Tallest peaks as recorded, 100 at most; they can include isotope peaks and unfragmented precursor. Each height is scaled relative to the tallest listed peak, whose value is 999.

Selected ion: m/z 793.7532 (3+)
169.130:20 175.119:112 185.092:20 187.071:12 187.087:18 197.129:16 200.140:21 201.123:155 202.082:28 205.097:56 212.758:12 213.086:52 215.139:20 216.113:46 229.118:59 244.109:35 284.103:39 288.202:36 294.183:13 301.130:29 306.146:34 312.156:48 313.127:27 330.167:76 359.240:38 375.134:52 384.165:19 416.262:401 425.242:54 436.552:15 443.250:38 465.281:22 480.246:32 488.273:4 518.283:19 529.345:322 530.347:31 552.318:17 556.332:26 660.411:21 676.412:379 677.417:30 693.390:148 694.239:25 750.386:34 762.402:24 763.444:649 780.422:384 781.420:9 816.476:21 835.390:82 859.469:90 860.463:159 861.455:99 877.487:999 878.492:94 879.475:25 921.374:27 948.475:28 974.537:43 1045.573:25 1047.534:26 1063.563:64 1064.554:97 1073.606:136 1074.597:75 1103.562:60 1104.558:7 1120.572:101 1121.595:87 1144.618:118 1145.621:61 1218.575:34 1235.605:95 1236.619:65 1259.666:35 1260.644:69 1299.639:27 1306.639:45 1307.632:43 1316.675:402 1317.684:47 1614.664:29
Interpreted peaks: 175.119 (y1), 185.092 (int SP), 187.071 (int AD), 197.129 (int PV), 201.123 (a2), 202.082 (int NS), 215.139 (int LT), 216.113 (int GW-CO), 229.118 (b2), 244.109 (int GW), 288.202 (y2), 294.183 (int PPV), 301.130 (int WN), 312.156 (b3-H2O), 330.167 (b3), 359.240 (y3), 416.262 (y4), 425.242 (b4-H2O), 443.250 (b4), 465.281 (int TLLH), 480.246 (int PPVAD), 529.345 (y5), 530.347 (y5 isotope), 556.332 (b5), 676.412 (y6), 677.417 (y6 isotope), 693.390 (b6), 762.402 (b7-H2O), 763.444 (y7), 780.422 (b7), 781.420 (b7 isotope), 859.469 (b8-H2O), 860.463 (y8-NH3), 877.487 (b8), 878.492 (b8 isotope), 974.537 (b9), 1045.573 (y9-H2O), 1063.563 (y9), 1073.606 (b10), 1103.562 (y10-NH3), 1104.558 (y10-NH3 isotope), 1120.572 (y10), 1144.618 (b11), 1145.621 (b11 isotope), 1218.575 (y11-NH3), 1235.605 (y11), 1236.619 (y11 isotope), 1259.666 (b12), 1306.639 (y12), 1307.632 (y12 isotope), 1316.675 (b13), 1317.684 (b13 isotope)
What it could be:
- DLTLLHSPPVADGWNSFLGAIR, probability 0.99
Modifications: none
Elemental formula: C109H167N29O31
Mass error: -0.2 ppm
Explained intensity: 84%
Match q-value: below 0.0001
Source protein: Carboxymuconolactone decarboxylase-like domain-containing protein (SMACR_06509, A0A8S8ZHJ2)
Protein positions: 191-212
Measured neutral mass: 2378.238 Da
Cleavage: one end was not made by the enzyme
Residues whose order the peaks leave open: D1-L2, W14-N15

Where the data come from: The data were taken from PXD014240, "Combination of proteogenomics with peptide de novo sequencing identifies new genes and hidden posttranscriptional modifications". Taxon: Sordaria macrospora. Enzymatic digestion was performed using trypsin.